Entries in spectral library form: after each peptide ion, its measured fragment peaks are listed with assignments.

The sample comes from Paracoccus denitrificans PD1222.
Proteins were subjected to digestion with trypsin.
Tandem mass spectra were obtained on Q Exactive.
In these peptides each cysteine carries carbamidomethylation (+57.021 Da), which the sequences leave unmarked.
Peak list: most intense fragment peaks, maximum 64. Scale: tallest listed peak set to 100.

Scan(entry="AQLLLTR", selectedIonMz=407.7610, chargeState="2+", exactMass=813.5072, ms2=[(72.082,4),(86.097,35,"imm(L/I)"),(89.072,75),(166.050,13),(172.109,4,"a2"),(175.119,19,"y1"),(183.077,51,"b2-NH3"),(199.181,5),(200.103,92,"b2"),(227.171,8),(259.141,5,"y2-NH3"),(276.167,12,"y2"),(313.188,5,"b3"),(363.739,4),(372.225,6,"y3-NH3"),(389.250,26,"y3"),(502.335,45,"y4"),(615.419,100,"y5"),(726.450,17,"y6-NH3"),(798.970,4)])
Reliability: 99%

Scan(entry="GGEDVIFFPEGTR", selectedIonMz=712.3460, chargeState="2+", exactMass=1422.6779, ms2=[(102.056,9,"imm(E)"),(115.051,11,"b2"),(120.081,10,"imm(F)"),(129.103,21),(157.098,5),(159.092,8),(169.097,5),(171.113,8),(175.087,4),(175.119,21,"y1"),(183.113,6),(185.165,7,"int VI-CO"),(187.072,7,"int GE"),(187.108,8,"int DV-CO"),(213.159,5,"int VI"),(215.103,12,"int DV"),(244.093,18,"b3"),(245.076,15,"int ED"),(245.129,6,"int FP"),(272.125,4),(298.141,10),(302.097,8,"int GED"),(328.188,5,"int DVI"),(331.220,12),(333.189,15,"y3"),(341.110,8,"b4-H2O"),(357.178,4),(359.120,42,"b4"),(392.197,4,"int FFP"),(401.713,4),(402.212,7),(412.182,10),(413.167,11),(427.182,7),(430.193,29,"a5"),(440.178,10,"b5-H2O"),(458.188,30,"b5"),(472.206,5),(506.189,4),(525.266,5),(526.252,4),(542.257,8,"y5-NH3"),(543.275,6,"a6"),(559.285,50,"y5"),(560.298,8),(571.270,6,"b6"),(706.352,44,"y6"),(745.354,5),(745.856,10),(746.360,11),(785.410,4),(802.412,6),(803.416,7),(839.387,6),(853.421,100,"y7"),(874.416,4),(874.906,9),(931.921,5),(932.423,12),(966.505,76,"y8"),(996.550,14),(1010.470,9),(1065.573,10,"y9"),(1180.602,8,"y10")])
Reliability: 99%

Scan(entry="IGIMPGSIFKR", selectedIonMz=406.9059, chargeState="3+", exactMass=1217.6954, ms2=[(86.097,100,"imm(L/I)"),(104.053,24,"imm(M)"),(120.081,3,"imm(F)"),(129.103,3),(130.086,1),(143.118,11,"a2"),(155.082,3,"int PG"),(169.134,4),(171.113,19,"b2"),(173.128,2),(175.119,6,"y1"),(217.138,4),(242.114,1,"int PGS"),(257.132,3),(270.182,3),(284.197,2,"b3"),(331.235,3),(393.736,2,"y7-H2O++"),(402.740,22,"y7++"),(430.303,2),(440.284,2),(450.283,4,"y3"),(468.261,3,"y8++"),(543.387,4),(642.459,2),(650.398,4,"y5"),(699.477,14),(707.421,9,"y6"),(804.473,25,"y7"),(935.516,3,"y8")])
Reliability: 99%